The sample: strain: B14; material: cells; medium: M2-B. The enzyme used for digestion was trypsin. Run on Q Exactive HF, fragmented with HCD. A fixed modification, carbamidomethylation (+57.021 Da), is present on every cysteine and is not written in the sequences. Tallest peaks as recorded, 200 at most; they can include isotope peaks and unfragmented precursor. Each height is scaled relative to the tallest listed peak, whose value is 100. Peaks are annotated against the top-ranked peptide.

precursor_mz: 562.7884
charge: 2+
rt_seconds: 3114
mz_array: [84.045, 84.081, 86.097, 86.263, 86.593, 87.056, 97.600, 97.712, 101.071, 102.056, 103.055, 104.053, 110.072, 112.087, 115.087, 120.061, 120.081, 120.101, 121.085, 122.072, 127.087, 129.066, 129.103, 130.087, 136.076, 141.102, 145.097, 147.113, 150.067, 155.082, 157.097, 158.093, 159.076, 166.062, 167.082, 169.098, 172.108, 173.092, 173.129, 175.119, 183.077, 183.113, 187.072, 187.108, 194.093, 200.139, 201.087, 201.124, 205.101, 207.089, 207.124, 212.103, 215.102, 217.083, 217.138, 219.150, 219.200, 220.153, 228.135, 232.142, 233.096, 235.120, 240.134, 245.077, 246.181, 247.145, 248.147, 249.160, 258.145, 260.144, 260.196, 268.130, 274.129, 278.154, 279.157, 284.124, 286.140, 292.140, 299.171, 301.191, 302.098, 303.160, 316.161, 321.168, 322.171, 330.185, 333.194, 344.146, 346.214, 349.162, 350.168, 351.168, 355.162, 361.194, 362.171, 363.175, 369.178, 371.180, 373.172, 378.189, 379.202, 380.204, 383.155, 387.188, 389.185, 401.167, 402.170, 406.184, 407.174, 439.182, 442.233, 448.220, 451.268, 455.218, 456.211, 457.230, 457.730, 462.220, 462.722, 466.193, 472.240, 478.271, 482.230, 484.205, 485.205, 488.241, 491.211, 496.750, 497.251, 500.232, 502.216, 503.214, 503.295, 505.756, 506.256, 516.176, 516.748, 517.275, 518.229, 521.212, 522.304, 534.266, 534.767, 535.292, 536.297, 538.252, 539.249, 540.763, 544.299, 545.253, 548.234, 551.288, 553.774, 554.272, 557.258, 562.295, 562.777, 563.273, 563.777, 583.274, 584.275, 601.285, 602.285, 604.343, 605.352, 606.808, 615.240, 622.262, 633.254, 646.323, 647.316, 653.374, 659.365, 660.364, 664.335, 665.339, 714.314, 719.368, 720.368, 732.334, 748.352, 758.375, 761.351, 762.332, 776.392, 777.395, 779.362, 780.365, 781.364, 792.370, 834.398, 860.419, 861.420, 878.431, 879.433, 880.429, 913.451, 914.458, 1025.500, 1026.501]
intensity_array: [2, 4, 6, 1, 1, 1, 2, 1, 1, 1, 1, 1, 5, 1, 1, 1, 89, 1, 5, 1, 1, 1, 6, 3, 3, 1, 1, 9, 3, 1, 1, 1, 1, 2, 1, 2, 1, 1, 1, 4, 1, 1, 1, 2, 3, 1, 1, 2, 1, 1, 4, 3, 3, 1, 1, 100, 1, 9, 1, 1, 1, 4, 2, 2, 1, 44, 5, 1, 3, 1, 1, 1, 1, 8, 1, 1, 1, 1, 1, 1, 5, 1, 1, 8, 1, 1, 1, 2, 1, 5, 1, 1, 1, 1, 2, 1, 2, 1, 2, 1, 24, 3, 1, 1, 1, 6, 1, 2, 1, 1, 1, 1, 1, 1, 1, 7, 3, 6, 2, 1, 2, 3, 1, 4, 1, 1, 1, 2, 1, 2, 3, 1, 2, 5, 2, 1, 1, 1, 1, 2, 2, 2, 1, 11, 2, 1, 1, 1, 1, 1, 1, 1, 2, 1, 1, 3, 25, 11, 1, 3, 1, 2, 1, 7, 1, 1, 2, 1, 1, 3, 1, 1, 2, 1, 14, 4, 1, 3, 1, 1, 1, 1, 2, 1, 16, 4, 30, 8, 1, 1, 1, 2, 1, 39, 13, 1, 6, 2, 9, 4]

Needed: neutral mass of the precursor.
1123.562 Da, where the mass equals 2 times (m/z − 1.00728).

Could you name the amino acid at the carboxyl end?
Lysine, i.e. K.

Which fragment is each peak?
147.113 y1
278.154 y2
379.202 y3
478.271 y4
535.292 y5
664.335 y6
779.362 y7
878.431 y8
1025.500 y9
247.145 b2
346.214 b3
129.103 y1-18
130.087 y1-17
260.144 y2-18
361.194 y3-18
362.171 y3-17
646.323 y6-18
761.351 y7-18
762.332 y7-17
860.419 y8-18
219.150 a2
157.097 int(GV)
159.076 int(EG-28)
173.129 int(VT-28)
183.113 int(VT-18)
187.072 int(EG)
187.108 int(VD-28)
201.124 int(VT)
205.101 int(TM-28)
215.102 int(VD)
217.083 int(DE-28)
233.096 int(TM)
240.134 int(GVT-18)
245.077 int(DE)
258.145 int(GVT)
268.130 int(EGV-18)
286.140 int(EGV)
302.098 int(DEG)
344.146 int(VDE)
387.188 int(EGVT)
389.185 int(GVTM)
401.167 int(VDEG)
84.045 immonium E-18
84.081 immonium K-17
102.056 immonium E
104.053 immonium M
120.081 immonium F
121.085 immonium F isotope
220.153 a2 isotope
248.147 b2 isotope
279.157 y2 isotope
363.175 y3-17 isotope
380.204 y3 isotope
402.170 int(VDEG) isotope
536.297 y5 isotope
665.339 y6 isotope
780.365 y7 isotope
781.364 y7 2nd isotope
861.420 y8-18 isotope
879.433 y8 isotope
880.429 y8 2nd isotope
1026.501 y9 isotope

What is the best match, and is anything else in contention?
VFVDEGVTMK
Posterior probability: 0.99

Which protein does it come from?
Large ribosomal subunit protein uL22 (rplV, D8E056), residues 93 to 102.

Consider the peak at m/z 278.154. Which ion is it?
The peak at m/z 278.154 is assigned to y2, which represents the last 2 residues (MK), charge 1+.

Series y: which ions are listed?
y1, y2, y3, y4, y5, y6, y7, y8 and y9.

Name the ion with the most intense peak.
Peak m/z 219.150 -> a2: the first 2 residues (VF), charge 1+, minus CO.